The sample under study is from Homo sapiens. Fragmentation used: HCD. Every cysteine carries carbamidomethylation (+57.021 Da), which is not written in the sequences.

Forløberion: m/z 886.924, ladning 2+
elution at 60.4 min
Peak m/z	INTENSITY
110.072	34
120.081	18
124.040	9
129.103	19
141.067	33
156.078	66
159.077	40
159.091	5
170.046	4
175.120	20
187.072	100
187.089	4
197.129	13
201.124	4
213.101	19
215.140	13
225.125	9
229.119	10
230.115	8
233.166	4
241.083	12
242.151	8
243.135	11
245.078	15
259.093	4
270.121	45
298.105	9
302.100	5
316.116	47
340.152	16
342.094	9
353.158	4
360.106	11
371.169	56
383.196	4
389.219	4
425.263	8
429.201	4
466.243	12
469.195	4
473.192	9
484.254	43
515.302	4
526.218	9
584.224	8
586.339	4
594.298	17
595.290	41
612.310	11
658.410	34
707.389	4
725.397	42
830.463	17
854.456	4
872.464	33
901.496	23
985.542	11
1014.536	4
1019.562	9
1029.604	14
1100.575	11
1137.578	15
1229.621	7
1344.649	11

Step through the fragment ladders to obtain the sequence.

The precursor ion at m/z 886.924 carries charge 2+, so its neutral mass is 1771.833 Da.

Beginning at water plus a proton (19.018), read the y ions from the C-terminus:
y1 156.078: +137.060 = H
y2 213.101: +57.023 = G
y3 270.121: +57.020 = G
y4 371.169: +101.048 = T
y5 484.254: +113.085 = L/I
y6 612.310: +128.056 = Q
y7 725.397: +113.087 = L/I
y8 872.464: +147.067 = F
y9 985.542: +113.078 = L/I
y10 1100.575: +115.033 = D
y11 1229.621: +129.046 = E
y12 1344.649: +115.028 = D
End of the y ladder to MH+: 428.19 = a gap (residues unknown)

Reading the b ions from the N-terminus, with a proton (1.007) as the start:
b(n) 187.072: +186.065 = a gap (could be W, or A + D, or E + G, in either order)
b(n) 316.116: +129.044 = E
b(n) 429.201: +113.085 = L/I

Partial sequence: [186.065]ELDEDLFLQLTGGH. L stands for leucine or isoleucine, which have the same mass.

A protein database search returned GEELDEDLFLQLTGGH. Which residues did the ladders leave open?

GE weighs 186.064, for the gap of 186.065.
The peptide's calculated mass is 1771.826 Da.

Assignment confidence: 0.99
Peak identities:
mz,ion
156.08,y1
213.10,y2
270.12,y3
371.17,y4
484.25,y5
612.31,y6
725.40,y7
872.46,y8
985.54,y9
1100.58,y10
1229.62,y11
1344.65,y12
187.07,b2
316.12,b3
429.20,b4
353.16,y4-H2O
466.24,y5-H2O
594.30,y6-H2O
595.29,y6-NH3
707.39,y7-H2O
854.46,y8-H2O
298.11,b3-H2O
526.22,b5-H2O
159.08,a2
197.13,LT-H2O internal
201.12,LD-CO internal
215.14,LT internal
225.13,EL-H2O internal
229.12,LD internal
241.08,EE-H2O internal
242.15,LQ internal
243.14,EL internal
245.08,DE internal
259.09,EE internal
342.09,DED-H2O internal
360.11,DED internal
389.22,FLQ internal
473.19,LDED internal
110.07,immonium H
120.08,immonium F